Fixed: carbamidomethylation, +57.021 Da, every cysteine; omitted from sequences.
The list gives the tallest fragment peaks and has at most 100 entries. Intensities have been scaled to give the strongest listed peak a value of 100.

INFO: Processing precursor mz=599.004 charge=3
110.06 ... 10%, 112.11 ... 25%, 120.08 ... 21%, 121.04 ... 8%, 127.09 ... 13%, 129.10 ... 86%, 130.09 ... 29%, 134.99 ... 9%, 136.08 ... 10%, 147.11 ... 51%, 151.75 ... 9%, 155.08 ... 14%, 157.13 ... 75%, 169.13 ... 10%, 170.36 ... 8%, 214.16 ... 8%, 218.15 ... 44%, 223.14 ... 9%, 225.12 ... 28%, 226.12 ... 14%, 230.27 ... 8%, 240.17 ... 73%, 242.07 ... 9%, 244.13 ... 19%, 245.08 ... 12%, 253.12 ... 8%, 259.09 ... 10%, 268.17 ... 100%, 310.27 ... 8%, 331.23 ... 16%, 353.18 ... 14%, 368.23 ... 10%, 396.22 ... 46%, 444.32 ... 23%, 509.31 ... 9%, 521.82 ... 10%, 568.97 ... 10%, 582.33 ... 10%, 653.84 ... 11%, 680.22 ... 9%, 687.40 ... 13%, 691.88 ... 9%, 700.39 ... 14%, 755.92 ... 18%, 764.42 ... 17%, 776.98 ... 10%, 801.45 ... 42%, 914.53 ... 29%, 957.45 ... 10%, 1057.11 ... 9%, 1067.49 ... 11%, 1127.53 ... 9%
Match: (+26)-LQQLEDKLNNELLAK
Estimated probability: 0.90
Modified residues: an acetaldehyde adduct on the N-terminus; Matched intensity: 62%; Backbone bonds with an ion: 11 of 14; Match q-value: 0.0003; Organism: Bos taurus; Residues the ladder does not order: L1-Q2, E5-D6, N10-E11
Fragment matches: 147.11 (y1), 218.15 (y2), 331.23 (y3), 444.32 (y4), 687.40 (y6), 801.45 (y7), 914.53 (y8), 521.82 (y9++), 700.39 (y12++), 764.42 (y13++), 268.17 (b2), 396.22 (b3), 509.31 (b4), 129.10 (y1-H2O), 130.09 (y1-NH3), 691.88 (y12-NH3++), 112.11 (a1), 240.17 (a2), 368.23 (a3), 244.13 (DK internal), 245.08 (ED internal)

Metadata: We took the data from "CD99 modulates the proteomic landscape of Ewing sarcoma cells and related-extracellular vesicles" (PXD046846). The origin of the sample is Homo sapiens. The study asks how silencing of the surface molecule CD99 changes the proteome of Ewing sarcoma cells and their extracellular vesicles. Stable CD99-silenced (shRNA) and scrambled-control TC-71 cells were compared by label-free proteomics. This deposit holds the vesicle runs: two variants, each with two biological replicates injected twice. Vesicles precipitated from 24 h conditioned medium (vesicle-depleted serum) with ExoQuick-TC, desalted, RIPA lysis, acetone precipitation, reduction/alkylation, trypsin digestion; C18 UHPLC, Q Exactive Plus, positive mode, data-dependent top 10 HCD, label-free MaxQuant quantification. Recorded for this sample: strain: TC-71; material: extracellular vesicles from cell culture medium; health: Ewing sarcoma; medium: IMDM with 10% vesicle-depleted fetal bovine serum; time: 24 h conditioning; extract: RIPA lysate, tryptic digest. Digestion was done with trypsin.